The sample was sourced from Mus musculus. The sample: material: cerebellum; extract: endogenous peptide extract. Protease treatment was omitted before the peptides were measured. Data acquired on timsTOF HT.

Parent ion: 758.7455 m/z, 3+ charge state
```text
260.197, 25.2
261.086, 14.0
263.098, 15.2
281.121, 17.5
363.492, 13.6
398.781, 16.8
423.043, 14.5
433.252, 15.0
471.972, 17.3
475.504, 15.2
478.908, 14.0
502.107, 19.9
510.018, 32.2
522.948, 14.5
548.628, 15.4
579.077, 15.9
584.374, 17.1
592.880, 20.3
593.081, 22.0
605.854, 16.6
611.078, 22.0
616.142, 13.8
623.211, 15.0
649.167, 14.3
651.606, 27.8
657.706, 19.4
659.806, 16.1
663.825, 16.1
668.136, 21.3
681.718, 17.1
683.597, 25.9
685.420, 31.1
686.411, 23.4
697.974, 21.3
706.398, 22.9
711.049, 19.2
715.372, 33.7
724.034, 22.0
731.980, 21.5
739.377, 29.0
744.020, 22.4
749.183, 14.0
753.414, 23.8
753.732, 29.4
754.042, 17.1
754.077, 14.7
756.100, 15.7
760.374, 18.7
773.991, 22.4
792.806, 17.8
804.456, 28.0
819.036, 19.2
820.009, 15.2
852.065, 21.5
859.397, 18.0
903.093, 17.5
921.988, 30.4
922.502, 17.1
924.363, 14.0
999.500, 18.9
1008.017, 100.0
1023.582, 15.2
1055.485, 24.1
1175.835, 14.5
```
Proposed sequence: TMLLRIKKSIQGDGEGDGDLK - 0.60
Observed mass: 2273.215 Da
Matched peaks: b19++ (1008.017); b12++ (685.420); b17++ (921.988); y2 (260.197); b10++ (592.880); b19-NH3++ (999.500); b10-NH3++ (584.374)